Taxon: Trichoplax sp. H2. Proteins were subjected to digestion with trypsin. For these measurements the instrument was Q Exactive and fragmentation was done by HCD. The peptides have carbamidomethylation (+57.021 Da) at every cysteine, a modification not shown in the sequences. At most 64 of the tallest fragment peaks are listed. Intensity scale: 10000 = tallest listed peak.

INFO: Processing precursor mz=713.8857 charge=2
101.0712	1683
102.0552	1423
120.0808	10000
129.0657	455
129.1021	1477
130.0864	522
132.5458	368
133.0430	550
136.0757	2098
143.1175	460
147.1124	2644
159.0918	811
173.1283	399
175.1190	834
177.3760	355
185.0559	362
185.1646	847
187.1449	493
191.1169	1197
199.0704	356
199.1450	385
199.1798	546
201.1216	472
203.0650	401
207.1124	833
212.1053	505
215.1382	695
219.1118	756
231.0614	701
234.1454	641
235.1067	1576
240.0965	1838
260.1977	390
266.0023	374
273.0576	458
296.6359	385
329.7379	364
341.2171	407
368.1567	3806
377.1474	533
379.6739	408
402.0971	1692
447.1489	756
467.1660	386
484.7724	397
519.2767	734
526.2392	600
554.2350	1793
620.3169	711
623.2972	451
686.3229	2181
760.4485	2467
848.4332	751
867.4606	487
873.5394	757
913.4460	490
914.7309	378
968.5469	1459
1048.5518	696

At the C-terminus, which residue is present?
Lysine, symbol K.

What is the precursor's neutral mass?
Mass (neutral) 1425.757 Da, computed as (m/z − 1.00728) × 2.

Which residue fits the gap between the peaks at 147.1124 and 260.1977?
Measured gap 113.0853 versus residue mass 113.0841: a match to leucine or isoleucine (L/I).

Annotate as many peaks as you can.
101.0712 [imm Q]; 129.1021 [y1-H2O]; 130.0864 [y1-NH3]; 147.1124 [y1]; 159.0918 [imm W]; 212.1053 [a2]; 240.0965 [b2]; 260.1977 [y2]; 368.1567 [b3]; 526.2392 [a4]; 554.2350 [b4]; 760.4485 [y7]; 873.5394 [y8]

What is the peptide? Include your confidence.
- [-17.0265]-QQQWLGTQLTIK (0.99)

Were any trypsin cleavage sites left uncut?
None.

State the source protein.
MAM domain-containing protein (TRIADDRAFT_59475, B3S5U1, Trichoplax adhaerens), residues 813 to 824.

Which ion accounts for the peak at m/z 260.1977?
mz=260.1977; ion=y2; description=the last 2 residues (IK), charge 1+